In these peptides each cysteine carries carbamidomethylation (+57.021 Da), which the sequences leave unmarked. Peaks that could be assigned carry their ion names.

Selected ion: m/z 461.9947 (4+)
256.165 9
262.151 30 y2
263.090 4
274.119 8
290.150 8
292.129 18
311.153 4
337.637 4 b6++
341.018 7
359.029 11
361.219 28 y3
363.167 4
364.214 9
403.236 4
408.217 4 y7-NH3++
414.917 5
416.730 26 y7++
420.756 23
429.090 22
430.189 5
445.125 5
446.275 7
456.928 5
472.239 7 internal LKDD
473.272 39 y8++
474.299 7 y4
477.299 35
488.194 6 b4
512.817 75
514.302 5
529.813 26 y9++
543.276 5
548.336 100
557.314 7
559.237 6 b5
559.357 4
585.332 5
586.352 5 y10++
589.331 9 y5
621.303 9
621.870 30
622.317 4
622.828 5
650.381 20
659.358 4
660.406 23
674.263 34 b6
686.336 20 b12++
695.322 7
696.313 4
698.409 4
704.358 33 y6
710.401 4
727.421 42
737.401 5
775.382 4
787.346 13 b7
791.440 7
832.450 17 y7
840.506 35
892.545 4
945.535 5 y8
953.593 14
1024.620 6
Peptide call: DEKDADIILKDDLVSR [very strong, 99%]
Chemical formula: C78H133N21O30; Precursor error: -1.6 ppm; Intensity explained: 34%; Cleavages seen: 11 of 15; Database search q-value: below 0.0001
Looks chimeric with: SGFAALIGRPNVGK, 3+, precursor 462.93. Ions: b3 292.129, b4 363.167, y5 514.302, y7 727.421, y8 840.506, y9 953.593, y10 1024.620

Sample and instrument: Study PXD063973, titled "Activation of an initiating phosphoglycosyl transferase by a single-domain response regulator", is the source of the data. Sample species: Myxococcus xanthus DK 1622. Conditions of this sample: strain: DK1622 background; material: cells. Digestion: trypsin. Fragmentation by HCD; spectra measured on Orbitrap Exploris 480.